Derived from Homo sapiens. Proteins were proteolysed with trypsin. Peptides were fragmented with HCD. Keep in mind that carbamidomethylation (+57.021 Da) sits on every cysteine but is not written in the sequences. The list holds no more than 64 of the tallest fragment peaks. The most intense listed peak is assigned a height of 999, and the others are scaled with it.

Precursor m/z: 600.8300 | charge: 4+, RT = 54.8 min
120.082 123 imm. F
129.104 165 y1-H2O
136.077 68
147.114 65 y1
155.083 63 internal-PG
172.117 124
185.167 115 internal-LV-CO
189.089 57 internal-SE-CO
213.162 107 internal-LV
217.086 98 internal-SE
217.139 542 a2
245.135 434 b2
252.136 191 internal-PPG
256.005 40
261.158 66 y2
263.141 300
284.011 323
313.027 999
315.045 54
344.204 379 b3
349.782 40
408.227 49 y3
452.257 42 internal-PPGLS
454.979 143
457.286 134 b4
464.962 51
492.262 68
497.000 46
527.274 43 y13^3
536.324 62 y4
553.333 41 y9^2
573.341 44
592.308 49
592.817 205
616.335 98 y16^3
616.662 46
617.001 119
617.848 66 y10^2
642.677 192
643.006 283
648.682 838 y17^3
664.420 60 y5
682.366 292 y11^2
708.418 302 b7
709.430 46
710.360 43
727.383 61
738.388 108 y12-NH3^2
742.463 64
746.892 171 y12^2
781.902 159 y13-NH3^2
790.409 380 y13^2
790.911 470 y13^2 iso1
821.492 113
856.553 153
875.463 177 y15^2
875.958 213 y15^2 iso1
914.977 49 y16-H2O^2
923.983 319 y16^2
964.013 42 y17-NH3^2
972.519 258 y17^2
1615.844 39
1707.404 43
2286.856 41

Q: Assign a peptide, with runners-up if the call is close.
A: MLVIPPGLSEEEEALQKKFNK - 0.99

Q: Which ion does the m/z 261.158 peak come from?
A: m/z 261.158: y2, the last 2 residues (NK), charge 1+.

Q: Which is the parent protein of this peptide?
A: Negative elongation factor E (NELFE, P18615), residues 1 to 21.